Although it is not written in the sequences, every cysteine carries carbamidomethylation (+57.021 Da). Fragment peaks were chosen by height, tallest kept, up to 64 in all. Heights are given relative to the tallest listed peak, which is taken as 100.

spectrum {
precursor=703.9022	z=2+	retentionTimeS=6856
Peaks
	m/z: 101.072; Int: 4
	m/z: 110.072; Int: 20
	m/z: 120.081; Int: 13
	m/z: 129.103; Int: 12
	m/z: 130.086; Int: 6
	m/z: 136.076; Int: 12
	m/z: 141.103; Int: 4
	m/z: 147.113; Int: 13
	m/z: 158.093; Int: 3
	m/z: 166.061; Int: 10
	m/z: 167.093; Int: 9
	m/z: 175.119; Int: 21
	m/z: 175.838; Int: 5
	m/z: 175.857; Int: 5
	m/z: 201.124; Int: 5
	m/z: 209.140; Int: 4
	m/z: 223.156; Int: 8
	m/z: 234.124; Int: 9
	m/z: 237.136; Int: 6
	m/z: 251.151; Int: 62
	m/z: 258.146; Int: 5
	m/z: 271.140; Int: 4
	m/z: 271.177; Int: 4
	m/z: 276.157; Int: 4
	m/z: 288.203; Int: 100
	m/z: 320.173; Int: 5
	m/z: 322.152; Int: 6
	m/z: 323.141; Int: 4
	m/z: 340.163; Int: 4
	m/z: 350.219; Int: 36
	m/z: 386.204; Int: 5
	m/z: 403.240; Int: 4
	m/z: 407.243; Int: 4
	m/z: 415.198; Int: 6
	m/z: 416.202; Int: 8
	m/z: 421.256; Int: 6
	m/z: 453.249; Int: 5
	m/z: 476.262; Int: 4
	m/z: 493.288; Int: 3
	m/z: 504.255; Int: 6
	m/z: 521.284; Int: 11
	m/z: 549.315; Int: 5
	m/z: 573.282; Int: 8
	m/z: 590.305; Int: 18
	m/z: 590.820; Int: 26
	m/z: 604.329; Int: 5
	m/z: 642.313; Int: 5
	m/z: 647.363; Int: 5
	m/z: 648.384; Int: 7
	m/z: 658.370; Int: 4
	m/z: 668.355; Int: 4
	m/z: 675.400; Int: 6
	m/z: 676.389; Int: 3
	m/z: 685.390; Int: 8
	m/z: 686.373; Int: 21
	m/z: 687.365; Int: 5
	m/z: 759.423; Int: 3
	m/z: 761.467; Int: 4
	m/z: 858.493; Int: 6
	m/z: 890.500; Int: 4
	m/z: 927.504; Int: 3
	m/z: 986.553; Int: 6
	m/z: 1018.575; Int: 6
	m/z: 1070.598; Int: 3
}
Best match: no confident match
Neutral mass: 1405.790 Da

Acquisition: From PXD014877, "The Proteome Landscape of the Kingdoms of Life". Sample conditions: organism: Gallus gallus; fraction: high-pH fraction 7. enzyme=trypsin. The instrument in this experiment was Q Exactive; ions were fragmented by HCD.